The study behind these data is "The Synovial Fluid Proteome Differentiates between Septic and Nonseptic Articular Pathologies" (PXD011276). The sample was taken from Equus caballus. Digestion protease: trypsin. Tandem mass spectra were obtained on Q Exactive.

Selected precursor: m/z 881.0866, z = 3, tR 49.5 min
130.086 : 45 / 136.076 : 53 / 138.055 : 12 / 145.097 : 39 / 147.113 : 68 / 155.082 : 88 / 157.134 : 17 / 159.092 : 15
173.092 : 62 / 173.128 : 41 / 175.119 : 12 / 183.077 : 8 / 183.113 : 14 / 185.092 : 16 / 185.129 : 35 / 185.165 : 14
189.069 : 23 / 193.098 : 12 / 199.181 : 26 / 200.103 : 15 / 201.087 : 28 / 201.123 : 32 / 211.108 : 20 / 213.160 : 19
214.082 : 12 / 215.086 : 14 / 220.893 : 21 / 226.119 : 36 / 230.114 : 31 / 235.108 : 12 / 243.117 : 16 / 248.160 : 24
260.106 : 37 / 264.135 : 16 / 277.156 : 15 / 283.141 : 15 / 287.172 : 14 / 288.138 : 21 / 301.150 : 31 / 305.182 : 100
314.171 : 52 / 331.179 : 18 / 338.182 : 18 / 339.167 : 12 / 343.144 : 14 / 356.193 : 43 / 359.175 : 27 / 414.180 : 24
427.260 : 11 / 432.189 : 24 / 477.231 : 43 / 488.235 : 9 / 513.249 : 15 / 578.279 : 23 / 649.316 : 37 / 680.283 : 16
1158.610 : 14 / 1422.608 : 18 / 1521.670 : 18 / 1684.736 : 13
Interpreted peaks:
147.113  y1
248.160  y2
305.182  y3
477.231  y5
578.279  y6
649.316  y7
1422.608  y14
1521.670  y15
1684.736  y16
173.092  b2
301.150  b4
432.189  b5
130.086  y1-NH3
287.172  y3-H2O
230.114  y5-H2O++
155.082  b2-H2O
226.119  b3-H2O
283.141  b4-H2O
414.180  b5-H2O
513.249  b6-H2O
145.097  a2
157.134  int LA-CO
183.077  int AE-H2O
185.129  int LA
185.165  int VL-CO
189.069  int GM
201.087  int AE
213.160  int VL
260.106  int AGM
277.156  int LY
288.138  int GMV
314.171  int LAE
359.175  int AGMV
136.076  Y immonium
Leading candidate: ATAGMVLAELYVSDREGNDATGDGTK
Confidence in the match: 90%
Modifications: none
Elemental formula: C109H177N31O43S
Calculated monoisotopic mass: 2640.2337 Da
Share of listed intensity explained: 71%
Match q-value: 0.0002
Source protein: Asparagine--tRNA ligase, cytoplasmic (NARS1, A0A3Q2GV25)
Residues: 8-33
Measured neutral mass: 2640.238 Da
Order not fixed by the main ion series: A1-T2, A3-G4, V6-L10, S13-D19, G22-D23